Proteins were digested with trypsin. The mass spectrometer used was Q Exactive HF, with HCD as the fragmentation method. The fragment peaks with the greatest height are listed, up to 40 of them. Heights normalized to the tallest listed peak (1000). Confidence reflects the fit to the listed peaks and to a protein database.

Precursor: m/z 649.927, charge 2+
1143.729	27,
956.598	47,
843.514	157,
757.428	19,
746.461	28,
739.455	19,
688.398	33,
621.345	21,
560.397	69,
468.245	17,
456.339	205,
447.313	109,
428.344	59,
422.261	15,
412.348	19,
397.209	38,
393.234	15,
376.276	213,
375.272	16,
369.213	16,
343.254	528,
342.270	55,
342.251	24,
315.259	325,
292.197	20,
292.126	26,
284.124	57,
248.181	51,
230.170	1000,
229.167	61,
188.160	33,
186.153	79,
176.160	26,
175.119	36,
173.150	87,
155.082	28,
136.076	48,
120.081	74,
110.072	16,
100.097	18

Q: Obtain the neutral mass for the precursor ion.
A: Computed: 1297.839 Da. Method: (m/z − 1.00728) × 2.

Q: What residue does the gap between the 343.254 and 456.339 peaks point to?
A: Spacing 113.085 -> leucine or isoleucine (L/I), residue mass 113.084.

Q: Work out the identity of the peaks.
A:
mz,ion
376.276,y1 +K[+229.1629]
447.313,y2 +A
560.397,y3 +L
746.461,y5 +GE
843.514,y6 +P
422.261,y6²⁺
956.598,y7 +L
343.254,b1 +[+229.1629]-I
456.339,b2 +L
739.455,b5 +PGE
315.259,a1
428.344,a2
155.082,PG internal
284.124,PGE internal
397.209,LPGE internal
468.245,PGELA internal
230.170,tag ion

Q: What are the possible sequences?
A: [+229.1629]-ILPGELAK[+229.1629]
Confidence in the match: high
Also possible: n/a